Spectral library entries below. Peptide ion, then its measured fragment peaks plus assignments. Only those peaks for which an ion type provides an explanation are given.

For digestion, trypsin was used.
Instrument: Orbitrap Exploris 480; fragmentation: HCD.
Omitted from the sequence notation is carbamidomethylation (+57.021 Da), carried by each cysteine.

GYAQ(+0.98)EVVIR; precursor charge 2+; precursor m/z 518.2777
102.055	3	E immonium
136.076	40	Y immonium
158.092	2	y1-NH3
173.092	9	int AQ(+0.98)-CO
175.119	19	y1
193.097	100	a2
201.087	13	int AQ(+0.98)
207.113	2	int YA-CO
221.092	45	b2
235.107	3	int YA
259.092	2	int Q(+0.98)E
271.176	3	y2-NH3
288.203	9	y2
292.129	12	b3
330.130	4	int AQ(+0.98)E
387.271	13	y3
421.172	2	b4
429.198	2	int AQ(+0.98)EV
486.340	23	y4
509.273	5	precursor-H2O 2+
597.373	3	y5-H2O
615.382	42	y5
726.412	4	y6-H2O
744.425	45	y6
797.452	3	y7-H2O
815.462	82	y7
Est. probability: 99%

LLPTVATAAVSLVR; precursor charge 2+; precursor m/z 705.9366
171.113	27	int VA
173.128	10	int TV-CO
175.119	12	y1
181.097	32	int PT-H2O
183.149	5	int LP-CO
187.107	6	int VS
199.108	44	int PT
199.180	37	a2
201.123	11	int TV
211.144	4	int LP
227.175	14	b2
280.165	34	int PTV-H2O
298.176	22	int PTV
343.197	4	int VATA
369.213	25	int PTVA
387.271	4	y3
407.264	4	b4-H2O
411.260	5	int LPTV
470.260	6	int PTVAT
474.303	14	y4
506.333	4	b5-H2O
541.295	4	int PTVATA
573.374	15	y5
583.848	17	y12-H2O 2+
592.853	62	y12 2+
644.409	33	y6
715.446	41	y7
816.493	71	y8
869.521	4	y9-H2O
887.531	100	y9
986.599	56	y10
1069.630	4	y11-H2O
1087.647	29	y11
1166.693	3	y12-H2O
1184.700	46	y12
Est. probability: 99%